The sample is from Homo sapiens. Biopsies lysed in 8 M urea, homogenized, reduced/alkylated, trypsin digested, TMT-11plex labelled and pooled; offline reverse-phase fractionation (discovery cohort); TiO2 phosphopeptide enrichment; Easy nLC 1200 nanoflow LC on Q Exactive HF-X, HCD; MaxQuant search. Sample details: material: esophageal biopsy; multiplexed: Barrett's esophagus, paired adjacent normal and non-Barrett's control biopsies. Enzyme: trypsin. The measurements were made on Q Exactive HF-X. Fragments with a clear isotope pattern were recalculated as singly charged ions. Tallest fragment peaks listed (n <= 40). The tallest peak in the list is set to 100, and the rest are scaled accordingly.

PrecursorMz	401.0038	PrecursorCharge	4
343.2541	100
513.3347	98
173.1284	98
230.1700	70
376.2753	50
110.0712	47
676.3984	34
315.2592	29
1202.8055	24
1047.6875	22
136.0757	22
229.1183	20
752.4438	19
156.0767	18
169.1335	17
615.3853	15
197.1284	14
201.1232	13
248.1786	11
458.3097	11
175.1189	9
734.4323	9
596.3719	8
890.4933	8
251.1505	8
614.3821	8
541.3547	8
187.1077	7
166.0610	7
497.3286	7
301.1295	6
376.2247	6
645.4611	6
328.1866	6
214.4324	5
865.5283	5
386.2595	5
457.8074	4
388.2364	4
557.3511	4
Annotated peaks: 156.0767: y1 +H | 513.3347: y2 +K(+229.16) | 614.3821: y3 +T | 376.2247: y4++ +H | 251.1505: y4+++ | 343.2541: b1 +(+229.16)-I | 541.3547: b3 +PT | 596.3719: y3-H2O | 315.2592: a1 | 110.0712: H immonium | 230.1700: cleaved tag
Candidate peptides:
#1 (+229.16)-IPTPVIHTK(+229.16)H (near certain, 99%)
Monoisotopic mass: 1599.9866 Da
Bond coverage: 6 of 9
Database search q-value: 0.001
Neutral mass: 1599.986 Da
Order not shown by the fragments: P2-T3, P4-I6